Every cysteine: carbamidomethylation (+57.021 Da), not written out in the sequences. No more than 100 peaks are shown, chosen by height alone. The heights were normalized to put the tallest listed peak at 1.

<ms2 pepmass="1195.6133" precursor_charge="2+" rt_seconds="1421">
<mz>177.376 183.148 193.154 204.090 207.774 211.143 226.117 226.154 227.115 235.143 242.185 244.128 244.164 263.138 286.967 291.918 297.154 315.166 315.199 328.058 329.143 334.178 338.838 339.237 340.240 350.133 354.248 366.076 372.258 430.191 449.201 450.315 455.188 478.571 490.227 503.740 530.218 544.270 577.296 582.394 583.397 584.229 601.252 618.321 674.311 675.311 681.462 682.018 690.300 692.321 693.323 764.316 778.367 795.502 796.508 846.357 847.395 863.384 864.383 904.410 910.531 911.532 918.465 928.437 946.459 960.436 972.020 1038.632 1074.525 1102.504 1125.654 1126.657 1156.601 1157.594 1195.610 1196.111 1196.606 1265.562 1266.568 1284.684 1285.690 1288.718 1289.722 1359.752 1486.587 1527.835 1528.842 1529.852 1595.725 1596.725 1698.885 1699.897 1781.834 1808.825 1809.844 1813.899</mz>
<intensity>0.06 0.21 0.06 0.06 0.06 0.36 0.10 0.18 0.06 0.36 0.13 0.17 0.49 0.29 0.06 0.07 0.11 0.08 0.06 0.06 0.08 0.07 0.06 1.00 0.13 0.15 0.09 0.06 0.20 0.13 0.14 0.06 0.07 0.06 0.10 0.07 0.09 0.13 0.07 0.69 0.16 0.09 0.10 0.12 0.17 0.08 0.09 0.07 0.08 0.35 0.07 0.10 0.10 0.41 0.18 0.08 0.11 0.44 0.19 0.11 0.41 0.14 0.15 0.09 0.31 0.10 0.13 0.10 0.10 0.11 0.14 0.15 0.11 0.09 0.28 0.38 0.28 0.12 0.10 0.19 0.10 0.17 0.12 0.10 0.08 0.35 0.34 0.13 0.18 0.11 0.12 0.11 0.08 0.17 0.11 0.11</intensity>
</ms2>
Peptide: VYADKDGNPAAYSKDNVPLKPK
Estimated probability: 99%
Modifications: none
Calculated mass: 2389.2278 Da
Error: -6.6 ppm
Explained intensity: 74%
Bond coverage: 17 of 21
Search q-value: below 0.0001
Species: Flavobacterium johnsoniae
Precursor neutral mass: 2389.212 Da
Identified fragments:
internal PL-CO: 183.148
internal PL: 211.143
y2-H2O: 226.154
a2: 235.143
internal LK: 242.185
internal DK: 244.128
y2: 244.164
b2: 263.138
internal ADK: 315.166
internal DNV: 329.143
b3: 334.178
internal PLK: 339.237
internal PLK M+1: 340.240
internal YAD: 350.133
y3-H2O: 354.248
y3: 372.258
internal ADKD: 430.191
b4: 449.201
internal PAAYS: 490.227
b5: 577.296
y5: 582.394
y5 M+1: 583.397
internal PAAYSK: 618.321
b6-H2O: 674.311
b6-H2O M+1: 675.311
y6: 681.462
b6: 692.321
b6 M+1: 693.323
y7: 795.502
y7 M+1: 796.508
b8-NH3: 846.357
b8: 863.384
b8 M+1: 864.383
y8: 910.531
y8 M+1: 911.532
b9: 960.436
y9: 1038.632
b11: 1102.504
y10: 1125.654
y10 M+1: 1126.657
precursor^2: 1195.610
precursor^2 M+1: 1196.111
precursor^2 M+2: 1196.606
b12: 1265.562
b12 M+1: 1266.568
y11: 1288.718
y11 M+1: 1289.722
y12: 1359.752
y14: 1527.835
y14 M+1: 1528.842
y14 M+2: 1529.852
b15: 1595.725
b15 M+1: 1596.725
b17: 1808.825

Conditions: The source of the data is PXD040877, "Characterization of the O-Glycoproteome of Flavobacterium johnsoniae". The sample was prepared from Flavobacterium johnsoniae UW101. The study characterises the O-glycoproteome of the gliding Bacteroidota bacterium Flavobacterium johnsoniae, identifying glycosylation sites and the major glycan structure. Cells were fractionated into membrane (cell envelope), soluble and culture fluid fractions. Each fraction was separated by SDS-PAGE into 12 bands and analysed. Conditions of this sample: strain: UW101; material: soluble fraction; extract: SDS-PAGE gel bands, trypsin digest. Proteins were cut into peptides with trypsin. The data come from Orbitrap Fusion Lumos.